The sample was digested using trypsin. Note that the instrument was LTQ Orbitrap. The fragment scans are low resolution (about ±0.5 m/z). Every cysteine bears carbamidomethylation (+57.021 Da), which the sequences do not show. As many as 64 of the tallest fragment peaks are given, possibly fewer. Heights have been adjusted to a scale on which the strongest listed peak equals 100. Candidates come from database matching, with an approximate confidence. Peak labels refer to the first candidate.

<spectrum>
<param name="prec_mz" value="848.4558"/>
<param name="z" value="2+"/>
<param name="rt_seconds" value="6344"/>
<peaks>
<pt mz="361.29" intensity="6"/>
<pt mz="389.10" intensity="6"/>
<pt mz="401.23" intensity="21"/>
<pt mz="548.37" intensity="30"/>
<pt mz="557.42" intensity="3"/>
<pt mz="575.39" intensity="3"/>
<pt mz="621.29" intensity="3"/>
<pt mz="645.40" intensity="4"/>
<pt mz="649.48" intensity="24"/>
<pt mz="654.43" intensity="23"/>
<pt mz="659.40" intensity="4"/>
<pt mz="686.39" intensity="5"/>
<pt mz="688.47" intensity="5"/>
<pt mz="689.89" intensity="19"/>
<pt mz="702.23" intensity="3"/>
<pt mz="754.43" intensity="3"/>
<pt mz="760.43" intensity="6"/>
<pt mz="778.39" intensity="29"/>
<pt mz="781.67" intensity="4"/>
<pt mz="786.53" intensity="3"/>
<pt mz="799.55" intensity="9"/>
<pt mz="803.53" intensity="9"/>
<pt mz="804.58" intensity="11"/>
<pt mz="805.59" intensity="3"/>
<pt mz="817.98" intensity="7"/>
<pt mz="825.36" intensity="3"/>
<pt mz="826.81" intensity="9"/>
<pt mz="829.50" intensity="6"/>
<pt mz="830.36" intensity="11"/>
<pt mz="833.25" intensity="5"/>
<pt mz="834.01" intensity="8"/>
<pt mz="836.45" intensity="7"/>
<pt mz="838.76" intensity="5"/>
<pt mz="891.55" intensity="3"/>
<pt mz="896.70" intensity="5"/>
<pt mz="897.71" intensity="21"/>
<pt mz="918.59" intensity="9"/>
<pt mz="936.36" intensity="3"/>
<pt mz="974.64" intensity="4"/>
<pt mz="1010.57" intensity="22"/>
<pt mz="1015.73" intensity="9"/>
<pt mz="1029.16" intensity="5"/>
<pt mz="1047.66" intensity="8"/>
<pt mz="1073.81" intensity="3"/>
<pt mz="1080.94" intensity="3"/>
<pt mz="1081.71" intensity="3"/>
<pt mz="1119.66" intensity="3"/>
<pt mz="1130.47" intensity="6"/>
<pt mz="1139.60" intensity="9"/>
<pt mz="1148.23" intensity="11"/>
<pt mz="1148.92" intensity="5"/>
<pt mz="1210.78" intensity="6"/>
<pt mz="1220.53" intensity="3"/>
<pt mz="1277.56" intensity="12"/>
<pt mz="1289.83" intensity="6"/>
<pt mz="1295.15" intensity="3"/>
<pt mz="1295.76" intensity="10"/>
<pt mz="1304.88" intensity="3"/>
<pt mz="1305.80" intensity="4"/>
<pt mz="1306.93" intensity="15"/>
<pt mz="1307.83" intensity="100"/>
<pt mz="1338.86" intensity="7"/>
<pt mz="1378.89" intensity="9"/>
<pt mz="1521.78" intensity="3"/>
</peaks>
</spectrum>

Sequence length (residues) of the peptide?
Residues: 15.

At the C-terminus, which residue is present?
R, that is, arginine.

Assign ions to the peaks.
m/z 897.71: y7+
m/z 1010.57: y8+ +I
m/z 1139.60: y9+ +E
m/z 1210.78: y10+ +A
m/z 1307.83: y11+ +P
m/z 654.43: y11++
m/z 1378.89: y12+ +A
m/z 689.89: y12++
m/z 557.42: b6+
m/z 686.39: b7+ +E
m/z 799.55: b8+ +I
m/z 781.67: b8-H2O+
m/z 361.29: a4+

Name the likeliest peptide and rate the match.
{"IGFAPAEILETFPER(+6.02)": "99%"}

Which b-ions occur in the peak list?
b6, b7 and b8.

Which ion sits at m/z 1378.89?
m/z: 1378.89 | Ion: y12+ | Description: the last 12 residues (APAEILETFPER), charge 1+

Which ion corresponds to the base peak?
m/z 1307.83 is assigned as y11+, that is, the last 11 residues (PAEILETFPER), charge 1+.